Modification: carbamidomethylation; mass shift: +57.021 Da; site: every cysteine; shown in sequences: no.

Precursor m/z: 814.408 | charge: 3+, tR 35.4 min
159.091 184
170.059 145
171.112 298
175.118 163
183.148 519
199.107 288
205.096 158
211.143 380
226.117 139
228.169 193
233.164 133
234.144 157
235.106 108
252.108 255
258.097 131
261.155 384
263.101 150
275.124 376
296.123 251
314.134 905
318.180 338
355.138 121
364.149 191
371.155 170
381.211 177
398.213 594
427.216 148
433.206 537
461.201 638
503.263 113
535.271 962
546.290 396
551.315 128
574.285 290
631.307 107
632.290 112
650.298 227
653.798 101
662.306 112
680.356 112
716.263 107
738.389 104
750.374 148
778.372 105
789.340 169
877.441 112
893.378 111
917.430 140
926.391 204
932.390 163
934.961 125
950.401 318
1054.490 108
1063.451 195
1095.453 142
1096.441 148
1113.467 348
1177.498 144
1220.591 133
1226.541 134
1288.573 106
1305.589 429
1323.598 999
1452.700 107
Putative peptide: IPTDFIGFVKPLYGNEDHHNK
Confidence in the match: very high
Also possible: none close
Mods: none
Molecular formula: C113H165N29O32
Calculated monoisotopic mass: 2440.2175 Da
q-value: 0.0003
Neutral mass: 2440.202 Da
Stretches of unproven order: I1-P2, T3-D4, I6-K10, N15-E16, N20-K21
Peak identities:
int IG	171.112
a2	183.148
int PT	199.107
int GF	205.096
b2	211.143
int VK	228.169
int DF-CO	235.106
int HN	252.108
y2	261.155
int DF	263.101
int HH	275.124
int PTD-H2O	296.123
int PTD	314.134
int FIG	318.180
int TDF	364.149
y3	398.213
b4	427.216
int DFIG	433.206
int PTDF	461.201
y4	535.271
a5	546.290
b5	574.285
int PTDFIG	631.307
y5-H2O	632.290
y5	650.298
y11-NH3²⁺	653.798
y11²⁺	662.306
y7	893.378
y8-H2O	932.390
y8	950.401
y9-H2O	1095.453
y9-NH3	1096.441
y9	1113.467
y10	1226.541
y11-H2O	1305.589
y11	1323.598

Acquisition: The sample was prepared from Flavobacterium johnsoniae UW101. The sample: strain: UW101; material: soluble fraction; extract: SDS-PAGE gel bands, trypsin digest. The proteins had been digested by trypsin. Recorded on Orbitrap Fusion Lumos.